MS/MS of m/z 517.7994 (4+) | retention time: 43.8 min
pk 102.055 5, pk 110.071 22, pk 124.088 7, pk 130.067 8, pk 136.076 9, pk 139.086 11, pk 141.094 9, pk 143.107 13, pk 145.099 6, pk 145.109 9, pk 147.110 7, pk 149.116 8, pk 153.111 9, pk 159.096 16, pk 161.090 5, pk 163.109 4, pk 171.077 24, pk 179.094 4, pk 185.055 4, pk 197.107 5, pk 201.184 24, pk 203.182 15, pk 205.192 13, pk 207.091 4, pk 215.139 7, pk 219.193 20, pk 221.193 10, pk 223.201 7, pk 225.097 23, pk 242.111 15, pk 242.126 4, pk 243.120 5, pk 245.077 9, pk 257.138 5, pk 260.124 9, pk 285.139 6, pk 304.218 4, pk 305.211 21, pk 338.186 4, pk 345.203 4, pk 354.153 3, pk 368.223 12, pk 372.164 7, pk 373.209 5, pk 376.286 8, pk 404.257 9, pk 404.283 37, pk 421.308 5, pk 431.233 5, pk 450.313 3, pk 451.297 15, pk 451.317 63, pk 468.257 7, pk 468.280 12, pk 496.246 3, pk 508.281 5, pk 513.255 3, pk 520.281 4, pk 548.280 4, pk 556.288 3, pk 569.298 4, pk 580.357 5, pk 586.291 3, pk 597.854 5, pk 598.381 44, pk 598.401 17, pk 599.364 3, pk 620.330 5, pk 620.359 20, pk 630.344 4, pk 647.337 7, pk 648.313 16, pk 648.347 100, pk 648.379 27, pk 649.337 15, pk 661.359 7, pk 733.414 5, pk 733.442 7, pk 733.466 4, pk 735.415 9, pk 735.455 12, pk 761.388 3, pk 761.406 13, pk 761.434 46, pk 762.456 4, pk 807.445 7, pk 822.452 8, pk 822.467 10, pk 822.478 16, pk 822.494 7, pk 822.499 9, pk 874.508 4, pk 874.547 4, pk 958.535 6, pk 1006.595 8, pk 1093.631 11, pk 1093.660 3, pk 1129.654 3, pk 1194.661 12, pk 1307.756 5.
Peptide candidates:
1. [iTRAQ8plex]-VDELITSAISHFK[iTRAQ8plex]: 99%
Modified residues: an iTRAQ 8-plex tag on the N-terminus and an iTRAQ 8-plex tag on K13; Elemental formula: C80[13C]14H154N22[15N]2O27; Calculated monoisotopic mass: 2067.1826 Da; Mass error: -6.8 ppm; Matched intensity: 50%; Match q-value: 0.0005; Taxon: Felis catus; Precursor neutral mass: 2067.168 Da
Explained peaks: 102.055 (imm. E), 110.071 (imm. H), 215.139 (internal-IT), 225.097 (internal-SH), 242.111 (internal-TSA-H2O), 245.077 (internal-DE), 260.124 (internal-TSA), 305.211 (intact tag), 354.153 (internal-SHF-H2O), 368.223 (y3^2), 372.164 (internal-SHF), 373.209 (internal-ITSA), 376.286 (a1), 404.283 (b1), 451.317 (y1), 468.280 (y5^2), 597.854 (y8^2), 598.381 (y2), 620.359 (a3), 630.344 (b3-H2O), 648.347 (b3), 733.442 (a4), 735.455 (y3), 761.434 (b4), 822.478 (y4), 874.508 (b5), 1006.595 (y6), 1093.631 (y7), 1194.661 (y8), 1307.756 (y9)

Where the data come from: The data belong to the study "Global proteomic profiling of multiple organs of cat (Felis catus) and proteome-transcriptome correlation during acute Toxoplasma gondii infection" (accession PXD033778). Source organism: Felis catus. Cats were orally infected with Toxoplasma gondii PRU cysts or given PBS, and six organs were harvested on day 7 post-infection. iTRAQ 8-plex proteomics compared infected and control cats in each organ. Sample conditions: time: 7 days post-infection. The protease here was trypsin. Recorded on TripleTOF 5600.